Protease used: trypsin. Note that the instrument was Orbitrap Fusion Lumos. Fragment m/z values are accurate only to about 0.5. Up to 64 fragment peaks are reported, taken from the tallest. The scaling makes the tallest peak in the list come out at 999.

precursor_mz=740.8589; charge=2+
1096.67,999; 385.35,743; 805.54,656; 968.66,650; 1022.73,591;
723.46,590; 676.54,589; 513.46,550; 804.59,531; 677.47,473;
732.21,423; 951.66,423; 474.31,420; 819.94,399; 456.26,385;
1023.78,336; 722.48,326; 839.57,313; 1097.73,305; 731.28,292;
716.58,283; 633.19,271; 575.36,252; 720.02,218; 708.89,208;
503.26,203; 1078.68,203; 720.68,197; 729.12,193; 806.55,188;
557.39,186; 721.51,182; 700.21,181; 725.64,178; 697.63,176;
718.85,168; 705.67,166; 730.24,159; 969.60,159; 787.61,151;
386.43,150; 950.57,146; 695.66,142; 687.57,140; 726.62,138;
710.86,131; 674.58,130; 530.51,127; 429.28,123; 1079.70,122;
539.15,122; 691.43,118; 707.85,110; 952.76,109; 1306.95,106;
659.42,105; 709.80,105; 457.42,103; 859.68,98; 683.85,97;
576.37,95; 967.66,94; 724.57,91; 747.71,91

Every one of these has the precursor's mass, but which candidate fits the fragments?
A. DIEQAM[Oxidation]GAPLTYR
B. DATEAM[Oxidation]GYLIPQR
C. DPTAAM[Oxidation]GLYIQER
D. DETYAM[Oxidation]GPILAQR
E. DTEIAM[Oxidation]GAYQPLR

E

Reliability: high
Annotation: y3 +PLR = 385.35, y4 +Q = 513.46, y5 +Y = 676.54, y6 +A = 747.71, y7 +G = 804.59, y8 +M[Oxidation] = 951.66, y9 +A = 1022.73, y11^2 +EI = 633.19, b5 = 530.51, b8 +M[Oxidation]GA = 805.54, b9 +Y = 968.66, b10 +Q = 1096.67, b6-18 = 659.42, b9-18 = 950.57, b10-18 = 1078.68, p-18^2 = 732.21, y3 isotope = 386.43, b8 isotope = 806.55, y8 isotope = 952.76, b9 isotope = 969.60, y9 isotope = 1023.78, b10-18 isotope = 1079.70, b10 isotope = 1097.73